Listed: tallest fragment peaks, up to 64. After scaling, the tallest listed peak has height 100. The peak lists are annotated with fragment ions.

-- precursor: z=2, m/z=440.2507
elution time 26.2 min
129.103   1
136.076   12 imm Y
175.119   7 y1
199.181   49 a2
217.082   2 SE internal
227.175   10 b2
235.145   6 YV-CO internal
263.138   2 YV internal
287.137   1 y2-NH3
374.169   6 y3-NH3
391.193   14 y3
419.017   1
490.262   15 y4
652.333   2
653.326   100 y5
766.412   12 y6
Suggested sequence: LIYVSER 99%
Molecular formula: C40H66N10O12
Calculated monoisotopic mass: 878.4862 Da
Error: +0.8 ppm
Intensity explained: 98%
Bond coverage: 5 of 6
Protein's organism: Homo sapiens
Neutral mass: 878.487 Da
Order not shown by the fragments: S5-E6

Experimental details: The sample derives from Homo sapiens. Digestion was done with trypsin. The technique used to fragment the peptides was HCD.